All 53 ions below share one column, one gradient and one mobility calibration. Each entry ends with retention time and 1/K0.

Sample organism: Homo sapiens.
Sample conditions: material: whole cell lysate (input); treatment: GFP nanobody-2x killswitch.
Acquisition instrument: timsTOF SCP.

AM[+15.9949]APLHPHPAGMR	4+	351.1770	16.9	0.720
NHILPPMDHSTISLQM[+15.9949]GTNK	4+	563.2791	35.8	0.824
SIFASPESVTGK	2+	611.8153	30.7	0.901
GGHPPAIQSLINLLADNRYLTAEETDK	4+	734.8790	58.4	0.945
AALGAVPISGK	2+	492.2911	26.7	0.822
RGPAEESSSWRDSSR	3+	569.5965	12.3	0.882
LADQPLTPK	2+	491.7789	19.1	0.834
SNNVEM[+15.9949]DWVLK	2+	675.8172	41.0	0.955
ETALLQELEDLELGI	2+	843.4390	64.1	1.090
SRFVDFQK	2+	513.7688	20.5	0.841
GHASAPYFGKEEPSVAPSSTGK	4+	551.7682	22.2	0.877
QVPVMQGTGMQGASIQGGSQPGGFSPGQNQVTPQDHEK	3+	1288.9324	34.0	1.149
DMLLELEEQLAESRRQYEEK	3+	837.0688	50.9	1.047
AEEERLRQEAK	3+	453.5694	11.2	0.719
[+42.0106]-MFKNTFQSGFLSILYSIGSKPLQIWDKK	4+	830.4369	63.8	1.043
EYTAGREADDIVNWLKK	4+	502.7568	40.9	0.804
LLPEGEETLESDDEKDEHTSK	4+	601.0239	22.2	0.877
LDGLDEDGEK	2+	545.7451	17.1	0.858
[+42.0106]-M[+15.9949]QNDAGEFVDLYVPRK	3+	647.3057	46.8	0.923
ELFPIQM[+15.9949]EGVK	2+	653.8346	44.4	0.950
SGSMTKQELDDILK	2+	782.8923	32.7	1.058
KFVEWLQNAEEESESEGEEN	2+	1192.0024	39.5	1.244
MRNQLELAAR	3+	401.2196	20.2	0.737
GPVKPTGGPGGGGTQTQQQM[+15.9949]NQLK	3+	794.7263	18.5	0.926
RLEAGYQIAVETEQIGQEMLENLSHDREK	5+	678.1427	60.6	0.893
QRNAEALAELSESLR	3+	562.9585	36.4	0.863
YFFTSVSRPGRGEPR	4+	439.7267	25.3	0.793
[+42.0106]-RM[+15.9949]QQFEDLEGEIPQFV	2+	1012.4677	54.3	1.177
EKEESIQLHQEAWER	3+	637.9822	23.8	0.850
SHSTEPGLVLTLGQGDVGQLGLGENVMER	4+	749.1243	50.7	1.002
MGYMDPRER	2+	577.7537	17.1	0.880
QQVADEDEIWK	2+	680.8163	28.4	0.975
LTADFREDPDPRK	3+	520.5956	19.1	0.797
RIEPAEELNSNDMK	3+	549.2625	22.0	0.870
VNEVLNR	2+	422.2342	14.6	0.752
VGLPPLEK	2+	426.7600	30.1	0.756
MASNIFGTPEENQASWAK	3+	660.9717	38.7	0.845
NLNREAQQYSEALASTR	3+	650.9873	29.2	0.917
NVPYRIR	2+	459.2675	16.5	0.823
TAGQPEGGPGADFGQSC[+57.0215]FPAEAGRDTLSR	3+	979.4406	33.9	1.029
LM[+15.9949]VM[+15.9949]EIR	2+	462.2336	34.7	0.811
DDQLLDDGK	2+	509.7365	19.0	0.838
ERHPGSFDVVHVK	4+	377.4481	18.8	0.709
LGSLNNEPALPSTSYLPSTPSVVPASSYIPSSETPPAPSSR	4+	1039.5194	50.7	1.210
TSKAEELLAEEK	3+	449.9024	21.5	0.753
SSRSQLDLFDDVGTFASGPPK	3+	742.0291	46.5	0.982
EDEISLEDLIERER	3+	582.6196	44.5	0.810
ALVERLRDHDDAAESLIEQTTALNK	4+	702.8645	39.2	0.953
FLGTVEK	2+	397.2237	19.9	0.734
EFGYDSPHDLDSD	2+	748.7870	27.5	0.996
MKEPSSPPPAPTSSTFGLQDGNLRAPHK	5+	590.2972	29.4	0.893
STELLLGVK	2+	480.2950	18.9	0.833
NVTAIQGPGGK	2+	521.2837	16.1	0.824